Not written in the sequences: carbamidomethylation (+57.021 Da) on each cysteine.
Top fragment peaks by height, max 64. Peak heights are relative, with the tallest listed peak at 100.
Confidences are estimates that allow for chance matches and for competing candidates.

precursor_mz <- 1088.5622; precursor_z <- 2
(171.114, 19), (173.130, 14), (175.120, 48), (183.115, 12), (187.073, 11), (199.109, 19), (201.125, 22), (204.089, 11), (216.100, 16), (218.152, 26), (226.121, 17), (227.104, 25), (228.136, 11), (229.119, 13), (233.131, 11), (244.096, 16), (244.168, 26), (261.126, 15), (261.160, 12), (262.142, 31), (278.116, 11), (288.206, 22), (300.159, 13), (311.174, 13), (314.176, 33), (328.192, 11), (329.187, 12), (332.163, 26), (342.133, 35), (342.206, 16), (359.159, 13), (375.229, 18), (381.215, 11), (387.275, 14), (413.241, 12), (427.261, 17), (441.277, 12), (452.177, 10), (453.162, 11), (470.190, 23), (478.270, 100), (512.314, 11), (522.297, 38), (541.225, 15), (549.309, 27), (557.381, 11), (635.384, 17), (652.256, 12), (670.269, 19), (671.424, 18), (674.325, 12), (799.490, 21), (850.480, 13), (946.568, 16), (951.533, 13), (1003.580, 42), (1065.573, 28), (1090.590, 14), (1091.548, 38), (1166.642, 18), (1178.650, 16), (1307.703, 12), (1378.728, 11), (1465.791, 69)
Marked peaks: 262.142 [y2]; 375.229 [y3]; 522.297 [y4]; 635.384 [y5]; 850.480 [y8]; 951.533 [y9]; 1065.573 [y10]; 1178.650 [y11]; 1307.703 [y12]; 1378.728 [y13]; 201.125 [b2]; 329.187 [b3]; 183.115 [b2-18]; 311.174 [b3-18]; 173.130 [a2]; 216.100 [GSA internal]; 314.176 [AEI internal]; 342.133 [PED internal]
Best candidate: LSQPEDQAEINTGSALFIDK
Confidence: secure, 99%
Runners-up: none
Modifications: none
Monoisotopic mass: 2175.0695 Da
Measured neutral mass: 2175.110 Da

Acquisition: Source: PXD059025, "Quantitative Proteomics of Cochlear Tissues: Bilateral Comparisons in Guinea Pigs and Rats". The study covers Rattus norvegicus and Cavia porcellus. Recorded for this sample: run type: fraction series; material: cochlea (whole tissue); health: healthy; extract: SDS-PAGE in-gel trypsin digest; fraction: gel slice 4. Proteolysis: trypsin. MS/MS on Q Exactive, fragmentation by HCD.